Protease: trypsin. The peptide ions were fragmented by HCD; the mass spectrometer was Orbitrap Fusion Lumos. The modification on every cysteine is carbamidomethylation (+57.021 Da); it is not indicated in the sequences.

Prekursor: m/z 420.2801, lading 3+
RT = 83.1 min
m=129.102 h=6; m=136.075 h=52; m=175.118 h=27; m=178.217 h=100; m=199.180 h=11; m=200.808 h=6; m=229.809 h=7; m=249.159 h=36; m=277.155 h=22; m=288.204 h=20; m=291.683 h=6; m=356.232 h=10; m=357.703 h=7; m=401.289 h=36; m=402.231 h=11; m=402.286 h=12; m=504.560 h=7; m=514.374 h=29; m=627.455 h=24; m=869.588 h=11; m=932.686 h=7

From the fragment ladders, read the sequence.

From precursor m/z 420.2801 and charge 3+, the neutral mass comes to 1257.818 Da.

Beginning at water plus a proton (19.018), read the y ions from the C-terminus:
y1 175.118: +156.100 = R
y2 288.204: +113.086 = L/I
y3 401.289: +113.085 = L/I
y4 514.374: +113.085 = L/I
y5 627.455: +113.081 = L/I
y? 869.588: +242.133 = possibly E + L/I, or K + N
Step from the final y ion to the whole peptide (MH+): 389.24 = a gap that this step does not resolve

These singly charged ions give only part of the sequence: <389.24><242.133>LLLLR. L is written for L/I.

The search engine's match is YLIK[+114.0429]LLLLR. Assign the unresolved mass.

The gap of 389.24 is YLI, calculated 389.231.
The gap of 242.133 is K[+114.0429], calculated 242.138.
Whole peptide: calculated 1257.817 Da, measured 1257.818.

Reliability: 99%
Fragment matches: 136.075 [Imm-Y], 175.118 [y1], 249.159 [a2], 277.155 [b2], 288.204 [y2], 356.232 [internal-IK[+114.0429]], 401.289 [y3], 514.374 [y4], 627.455 [y5], 869.588 [y6]